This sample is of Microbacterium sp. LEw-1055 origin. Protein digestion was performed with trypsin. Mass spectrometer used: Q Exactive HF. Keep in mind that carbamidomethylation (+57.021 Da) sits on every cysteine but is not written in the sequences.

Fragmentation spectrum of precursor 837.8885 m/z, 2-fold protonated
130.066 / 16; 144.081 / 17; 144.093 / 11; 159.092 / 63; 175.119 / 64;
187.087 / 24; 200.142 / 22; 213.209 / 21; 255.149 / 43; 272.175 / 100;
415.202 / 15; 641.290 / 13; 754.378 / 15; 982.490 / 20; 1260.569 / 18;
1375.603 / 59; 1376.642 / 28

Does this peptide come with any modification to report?
No, there is none to report.

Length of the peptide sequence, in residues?
It has 13 residues.

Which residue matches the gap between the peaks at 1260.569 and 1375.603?
Difference 115.034, in line with aspartate (D) (residue mass 115.027).

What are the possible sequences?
{"WIDYDVELYSTDR": 0.99}

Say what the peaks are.
159.092  Imm-W
175.119  y(1)+
272.175  a(2)+
415.202  b(3)+
641.290  y(5)+
754.378  y(6)+
982.490  y(8)+
1260.569  y(10)+
1375.603  y(11)+

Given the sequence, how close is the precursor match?
The deviation from the calculated m/z of 837.8859 is +3.1 ppm.

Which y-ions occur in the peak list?
y1, y5, y6, y8, y10 and y11.

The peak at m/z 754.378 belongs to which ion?
For m/z 754.378, the assignment is y(6)+: the last 6 residues (LYSTDR), charge 1+.